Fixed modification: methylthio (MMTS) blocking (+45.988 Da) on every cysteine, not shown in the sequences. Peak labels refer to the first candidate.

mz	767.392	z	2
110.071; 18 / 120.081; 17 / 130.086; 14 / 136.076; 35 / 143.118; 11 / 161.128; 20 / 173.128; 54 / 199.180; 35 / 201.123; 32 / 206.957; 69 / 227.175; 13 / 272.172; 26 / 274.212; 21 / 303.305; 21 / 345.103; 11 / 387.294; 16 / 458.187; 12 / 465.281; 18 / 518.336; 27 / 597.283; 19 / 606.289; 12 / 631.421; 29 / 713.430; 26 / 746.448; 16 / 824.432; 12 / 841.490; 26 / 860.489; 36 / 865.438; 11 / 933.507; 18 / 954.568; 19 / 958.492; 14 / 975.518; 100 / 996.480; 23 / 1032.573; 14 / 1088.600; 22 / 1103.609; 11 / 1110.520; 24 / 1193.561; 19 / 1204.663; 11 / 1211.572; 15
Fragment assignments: a2 = 173.128 | b2 = 201.123 | y2 = 272.172 | y7 = 713.430 | y8 = 841.490 | y9 = 954.568
Best candidate: SLCTELQGTVAIPR, 0.90
Molecular formula: C64H112N18O21S2
Monoisotopic mass: 1532.7691 Da
Cleavages seen: 5 of 13
Species: Mus musculus
Observed mass: 1532.769 Da
Residues whose order the peaks leave open: S1-L2, C3-E5, G8-I12, P13-R14

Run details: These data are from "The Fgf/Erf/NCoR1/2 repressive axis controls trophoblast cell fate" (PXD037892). Source organism: Mus musculus. The sample: strain: TSGFP trophoblast stem cell line; material: trophoblast stem cells; genotype: Tbl1x-3xFlag overexpression; treatment: PD0325901; dose: 3 µM; extract: anti-FLAG co-immunoprecipitation of nuclear extract, on-bead digest; method: Q Exactive HF. Protein digestion was performed with trypsin. Fragment ions were generated by HCD.